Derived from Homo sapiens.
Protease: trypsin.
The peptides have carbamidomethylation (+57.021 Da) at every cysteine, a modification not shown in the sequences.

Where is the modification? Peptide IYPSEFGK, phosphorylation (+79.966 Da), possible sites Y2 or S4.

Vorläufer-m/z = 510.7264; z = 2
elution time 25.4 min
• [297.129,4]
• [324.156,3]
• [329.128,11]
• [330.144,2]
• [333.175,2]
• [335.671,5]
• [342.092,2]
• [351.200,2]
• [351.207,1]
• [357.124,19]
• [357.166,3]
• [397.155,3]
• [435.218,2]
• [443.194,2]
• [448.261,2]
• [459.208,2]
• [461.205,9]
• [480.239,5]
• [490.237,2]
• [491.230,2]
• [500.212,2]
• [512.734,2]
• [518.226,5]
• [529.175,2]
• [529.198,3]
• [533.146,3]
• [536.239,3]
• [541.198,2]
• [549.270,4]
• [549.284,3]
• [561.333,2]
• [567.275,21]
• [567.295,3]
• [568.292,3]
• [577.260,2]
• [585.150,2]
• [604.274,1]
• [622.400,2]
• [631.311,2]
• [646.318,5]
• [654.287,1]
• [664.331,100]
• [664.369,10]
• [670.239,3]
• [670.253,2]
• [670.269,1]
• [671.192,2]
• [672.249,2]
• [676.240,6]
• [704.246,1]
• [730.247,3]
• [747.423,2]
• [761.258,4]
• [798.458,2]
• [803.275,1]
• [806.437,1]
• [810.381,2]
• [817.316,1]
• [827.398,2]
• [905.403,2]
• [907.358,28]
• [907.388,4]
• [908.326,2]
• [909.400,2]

The location is Y2: IY(ph)PSEFGK. Localization to Y2 is in line with b2+ at 357.124, y5+ at 567.275 and y6+ at 664.331; localization to S4 is not.

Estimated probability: 99%
Fragment matches:
ion	m/z
y6+	664.331
y7+	907.358
y5+	567.275
b2+	357.124
a2+	329.128
internal PSEF	461.205
y6-H2O+	646.318
y4+	480.239
internal PSEFG	518.226
y5-H2O+	549.270
y6-NH3++	324.156
b4+	541.198
b5+	670.253
y3+	351.200
b6+	817.316